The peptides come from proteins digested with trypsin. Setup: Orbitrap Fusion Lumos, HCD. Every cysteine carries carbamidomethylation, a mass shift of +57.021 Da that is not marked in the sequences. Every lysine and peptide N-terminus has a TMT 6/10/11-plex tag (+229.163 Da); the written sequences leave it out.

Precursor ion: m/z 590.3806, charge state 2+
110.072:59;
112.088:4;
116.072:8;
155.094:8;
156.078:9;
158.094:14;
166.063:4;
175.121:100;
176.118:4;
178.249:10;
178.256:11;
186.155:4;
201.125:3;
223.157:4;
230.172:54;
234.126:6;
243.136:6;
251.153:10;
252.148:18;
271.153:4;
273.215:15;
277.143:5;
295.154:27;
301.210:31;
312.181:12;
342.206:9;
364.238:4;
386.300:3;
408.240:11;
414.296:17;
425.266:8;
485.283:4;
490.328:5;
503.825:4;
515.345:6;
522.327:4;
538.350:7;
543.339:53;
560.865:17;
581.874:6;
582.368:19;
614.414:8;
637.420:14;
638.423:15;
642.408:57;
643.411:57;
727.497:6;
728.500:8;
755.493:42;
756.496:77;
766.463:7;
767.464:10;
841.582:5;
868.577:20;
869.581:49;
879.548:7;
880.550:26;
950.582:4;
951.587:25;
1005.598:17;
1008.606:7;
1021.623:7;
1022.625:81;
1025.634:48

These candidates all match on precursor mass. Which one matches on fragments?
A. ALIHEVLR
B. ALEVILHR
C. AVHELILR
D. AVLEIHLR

Candidate B, ALEVILHR. The matched b and y ions number 5 for A, 13 for B, 4 for C and 7 for D.

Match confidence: high
Assignments: 175.121 [y1] | 110.072 [imm(H)] | 642.408 [b4] | 230.172 [intact tag] | 543.339 [b3] | 755.493 [b5] | 301.210 [b1] | 295.154 [y2-17] | 868.577 [b6] | 414.296 [b2] | 273.215 [a1] | 158.094 [y1-17] | 637.420 [y5] | 312.181 [y2] | 408.240 [y3-17] | 251.153 [LH internal] | 342.206 [LEV internal] | 614.414 [a4] | 425.266 [y3] | 879.548 [y7] | 538.350 [y4] | 766.463 [y6] | 243.136 [LE internal] | 515.345 [a3] | 727.497 [a5] | 364.238 [ILH internal] | 223.157 [LH-28 internal] | 112.088 [imm(R-17)] | 386.300 [a2]